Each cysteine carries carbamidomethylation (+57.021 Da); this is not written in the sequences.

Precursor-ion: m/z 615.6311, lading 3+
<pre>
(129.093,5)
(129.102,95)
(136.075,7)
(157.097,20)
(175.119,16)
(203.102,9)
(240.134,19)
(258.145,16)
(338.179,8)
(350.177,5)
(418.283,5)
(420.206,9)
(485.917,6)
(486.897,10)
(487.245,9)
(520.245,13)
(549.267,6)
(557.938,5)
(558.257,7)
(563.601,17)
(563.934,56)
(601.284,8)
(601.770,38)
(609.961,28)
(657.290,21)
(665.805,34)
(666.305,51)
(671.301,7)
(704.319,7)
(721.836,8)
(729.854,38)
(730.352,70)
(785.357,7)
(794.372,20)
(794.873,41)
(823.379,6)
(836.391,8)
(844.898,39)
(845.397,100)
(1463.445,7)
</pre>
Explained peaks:
* 175.119 = y1 +R
* 338.179 = y2 +Y
* 420.206 = y6 2+
* 520.245 = y8 2+ +AE
* 601.770 = y9 2+ +Y
* 665.805 = y10 2+ +Q
* 729.854 = y11 2+ +K
* 794.372 = y12 2+ +E
* 844.898 = y13 2+ +T
* 563.601 = y13 3+
* 157.097 = b2 +GV
* 258.145 = b3 +T
* 657.290 = y10-NH3 2+
* 785.357 = y12-H2O 2+
* 836.391 = y13-NH3 2+
* 240.134 = b3-H2O
* 129.102 = a2
* 609.961 = p-NH3 3+
* 549.267 = int(EKQY)
* 136.075 = imm Y
* 666.305 = y10 2+ isotope
Candidate peptides: {"GVTEKQYAEESERYR": "99%"}
Molecular formula: C78H121N23O29
Theoretical neutral mass: 1843.8701 Da
Share of listed intensity explained: 58%
Bond coverage: 9 of 14
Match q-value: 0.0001
Measured neutral mass: 1843.871 Da

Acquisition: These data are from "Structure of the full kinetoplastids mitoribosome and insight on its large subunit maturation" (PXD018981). Organisms in this study: Leishmania tarentolae and Trypanosoma cruzi cruzi. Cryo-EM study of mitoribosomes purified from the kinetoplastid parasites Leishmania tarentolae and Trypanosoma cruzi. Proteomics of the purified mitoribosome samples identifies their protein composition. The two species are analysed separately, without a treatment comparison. Proteins were digested with trypsin. Instrument: Q Exactive.